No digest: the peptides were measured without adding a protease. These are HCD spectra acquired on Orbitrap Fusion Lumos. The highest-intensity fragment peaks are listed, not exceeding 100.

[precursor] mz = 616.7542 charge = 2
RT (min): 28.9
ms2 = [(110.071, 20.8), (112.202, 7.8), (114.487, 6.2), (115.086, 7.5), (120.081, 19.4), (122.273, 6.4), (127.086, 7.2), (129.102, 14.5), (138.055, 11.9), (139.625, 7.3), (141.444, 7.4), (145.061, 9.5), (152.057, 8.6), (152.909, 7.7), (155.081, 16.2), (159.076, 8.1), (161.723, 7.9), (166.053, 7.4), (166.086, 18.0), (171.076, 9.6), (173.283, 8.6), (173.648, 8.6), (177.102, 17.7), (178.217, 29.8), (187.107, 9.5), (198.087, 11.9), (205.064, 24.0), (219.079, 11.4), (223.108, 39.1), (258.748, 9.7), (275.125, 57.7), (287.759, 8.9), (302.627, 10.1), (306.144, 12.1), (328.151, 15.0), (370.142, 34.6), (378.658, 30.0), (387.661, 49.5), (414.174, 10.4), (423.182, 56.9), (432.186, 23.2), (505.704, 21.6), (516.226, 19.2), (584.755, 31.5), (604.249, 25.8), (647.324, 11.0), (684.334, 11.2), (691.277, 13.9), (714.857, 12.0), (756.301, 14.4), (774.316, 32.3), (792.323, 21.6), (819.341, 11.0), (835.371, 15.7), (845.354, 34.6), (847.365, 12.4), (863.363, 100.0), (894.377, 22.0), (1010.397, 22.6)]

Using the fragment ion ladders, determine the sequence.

The uncharged mass of the precursor at m/z 616.7542 (2+) is 1231.494 Da.

y series, C-terminal end first, starting from the mass of water plus a proton (19.018):
y1 166.086: +147.068 = F
y2 223.108: +57.022 = G
y3 370.142: +147.034 = M(+15.99)
The gap from the last y ion to the whole peptide (MH+) is 862.36, which corresponds to residues left unassigned

b series, reading in from the N-terminus, initial value a proton (1.007):
b2 275.125: +274.118 = perhaps H + H
b(n) 604.249: +329.124 = residues left unassigned
b(n) 691.277: +87.028 = S
b(n) 792.323: +101.046 = T
b(n) 863.363: +71.040 = A
b(n) 1010.397: +147.034 = M(+15.99)
The whole peptide (MH+ - H2O) lies 204.09 above the last b ion, matching perhaps F + G (order unknown)

Together the steps give <gap 274.118><gap 329.124>STAM[+15.9949]GF, with each open stretch written as its mass.

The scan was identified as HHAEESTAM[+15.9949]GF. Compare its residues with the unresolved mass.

The gap of 274.118 is HH, calculated 274.118.
The gap of 329.124 is AEE, calculated 329.122.
Its calculated mass is 1231.493 Da, and the precursor gives 1231.494.

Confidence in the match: confident
Assigned peaks: {"110.071": "H immonium", "120.081": "F immonium", "166.086": "y1", "205.064": "internal M[+15.9949]G", "219.079": "internal AM[+15.9949]", "223.108": "y2", "275.125": "b2", "302.627": "b5 2+", "306.144": "y3-CH4SO", "328.151": "b3-H2O", "370.142": "y3", "387.661": "b7-H2O 2+", "423.182": "b8-H2O 2+", "432.186": "b8 2+", "505.704": "b9 2+", "584.755": "precursor-CH4SO 2+", "604.249": "b5", "691.277": "b6", "774.316": "b7-H2O", "792.323": "b7", "835.371": "a8", "845.354": "b8-H2O", "863.363": "b8", "894.377": "y9-CH4SO", "1010.397": "b9"}